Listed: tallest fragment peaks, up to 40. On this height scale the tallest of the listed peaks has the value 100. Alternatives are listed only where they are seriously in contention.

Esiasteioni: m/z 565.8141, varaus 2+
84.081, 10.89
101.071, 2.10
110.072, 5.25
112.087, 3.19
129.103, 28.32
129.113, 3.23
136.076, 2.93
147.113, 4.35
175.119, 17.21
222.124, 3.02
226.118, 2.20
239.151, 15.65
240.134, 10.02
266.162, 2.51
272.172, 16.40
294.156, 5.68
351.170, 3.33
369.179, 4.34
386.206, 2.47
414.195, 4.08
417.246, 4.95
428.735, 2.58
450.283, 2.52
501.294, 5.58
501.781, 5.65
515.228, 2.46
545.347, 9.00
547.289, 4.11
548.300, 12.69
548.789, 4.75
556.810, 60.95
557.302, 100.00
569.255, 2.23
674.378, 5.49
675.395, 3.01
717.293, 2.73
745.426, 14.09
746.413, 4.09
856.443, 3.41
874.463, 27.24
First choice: QKEAEKLER
ID confidence: 0.99
PTMs: none | Error: +4.0 ppm | Share of listed intensity explained: 72% | Taxon: Homo sapiens
Explained peaks: 84.081 is Imm-K-NH3, 101.071 is a1, 112.087 is Imm-R-NH3, 129.113 is Imm-R, 175.119 is y1, 239.151 is b2-H2O, 240.134 is b2-NH3, 369.179 is b3-NH3, 386.206 is b3, 417.246 is y3, 428.735 is y7-H2O(2+), 501.781 is y8(2+), 545.347 is y4, 556.810 is parent-H2O(2+), 557.302 is parent-NH3(2+), 569.255 is b5-NH3, 674.378 is y5, 745.426 is y6, 856.443 is y7-H2O, 874.463 is y7

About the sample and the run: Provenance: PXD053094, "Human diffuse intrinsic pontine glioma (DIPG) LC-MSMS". Source species: Homo sapiens. Enzymatic digestion was performed using trypsin. Spectra were recorded on Q Exactive HF using HCD fragmentation.